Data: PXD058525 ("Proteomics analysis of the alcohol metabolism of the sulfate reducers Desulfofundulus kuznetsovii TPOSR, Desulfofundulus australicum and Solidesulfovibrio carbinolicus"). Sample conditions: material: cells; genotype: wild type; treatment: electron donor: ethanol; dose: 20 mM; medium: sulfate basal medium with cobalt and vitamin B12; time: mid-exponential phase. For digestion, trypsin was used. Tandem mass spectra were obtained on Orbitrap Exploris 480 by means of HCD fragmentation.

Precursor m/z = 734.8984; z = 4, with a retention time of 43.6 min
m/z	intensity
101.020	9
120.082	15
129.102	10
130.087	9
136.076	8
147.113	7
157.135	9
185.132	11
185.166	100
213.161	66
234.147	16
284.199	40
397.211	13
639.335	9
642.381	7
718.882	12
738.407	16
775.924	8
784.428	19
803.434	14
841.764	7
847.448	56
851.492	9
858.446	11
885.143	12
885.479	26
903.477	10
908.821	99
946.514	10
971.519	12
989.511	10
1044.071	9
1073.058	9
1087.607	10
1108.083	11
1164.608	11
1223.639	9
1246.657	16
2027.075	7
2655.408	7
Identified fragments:
m/z 120.08: immonium F
m/z 129.10: y1-H2O
m/z 130.09: y1-NH3
m/z 136.08: immonium Y
m/z 147.11: y1
m/z 157.14: int. IA-CO
m/z 185.13: int. IA
m/z 185.17: a2
m/z 213.16: b2
m/z 234.15: y2
m/z 284.20: b3
m/z 397.21: y3
m/z 639.34: y5
m/z 738.41: y6
m/z 775.92: y13-NH3 2+
m/z 784.43: y13 2+
m/z 847.45: y21 3+
m/z 851.49: y7
m/z 885.14: y22 3+
m/z 885.48: y22 3+ isotope
m/z 908.82: y23 3+
m/z 946.51: y24 3+
m/z 971.52: y16 2+
Top hit: VIALPTREDVQFPINEQLIVELYSK, carrying a sodium ion in place of a proton (+21.982 Da) at an undetermined site
Conf.: 90%
Close rivals: -